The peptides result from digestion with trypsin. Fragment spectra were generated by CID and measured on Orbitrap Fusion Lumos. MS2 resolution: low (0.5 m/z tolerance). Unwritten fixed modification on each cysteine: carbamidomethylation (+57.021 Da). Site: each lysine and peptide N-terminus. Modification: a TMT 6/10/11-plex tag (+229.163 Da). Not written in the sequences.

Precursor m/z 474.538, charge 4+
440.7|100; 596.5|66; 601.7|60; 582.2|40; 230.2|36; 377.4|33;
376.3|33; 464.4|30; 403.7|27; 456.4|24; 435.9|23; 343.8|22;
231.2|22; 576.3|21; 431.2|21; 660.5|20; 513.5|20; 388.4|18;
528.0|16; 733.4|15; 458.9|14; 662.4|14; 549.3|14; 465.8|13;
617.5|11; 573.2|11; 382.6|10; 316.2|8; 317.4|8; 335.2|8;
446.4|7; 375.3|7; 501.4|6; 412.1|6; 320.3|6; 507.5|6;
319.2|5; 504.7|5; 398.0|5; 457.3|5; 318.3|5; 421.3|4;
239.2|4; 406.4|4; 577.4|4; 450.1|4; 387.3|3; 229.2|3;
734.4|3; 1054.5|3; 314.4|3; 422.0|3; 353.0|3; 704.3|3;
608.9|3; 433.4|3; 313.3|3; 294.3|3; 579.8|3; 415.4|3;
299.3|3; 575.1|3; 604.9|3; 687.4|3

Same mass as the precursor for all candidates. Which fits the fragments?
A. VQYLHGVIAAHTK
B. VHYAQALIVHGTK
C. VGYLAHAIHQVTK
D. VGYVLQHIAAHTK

Option C. Matches among the b and y ions: 11 for A, 4 for B, 24 for C and 7 for D.

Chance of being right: 0.99
Fragment ions: 376.3 = y1, 239.2 = y2²⁺, 576.3 = y3, 421.3 = y5²⁺, 513.5 = y7²⁺, 582.2 = y8²⁺, 388.4 = y8³⁺, 617.5 = y9²⁺, 549.3 = b3, 662.4 = b4, 733.4 = b5, 435.9 = b6²⁺, 1054.5 = b8, 528.0 = b8²⁺, 596.5 = b9²⁺, 660.5 = b10²⁺, 440.7 = b10³⁺, 687.4 = y4-NH3, 577.4 = y3 13C, 734.4 = b5 13C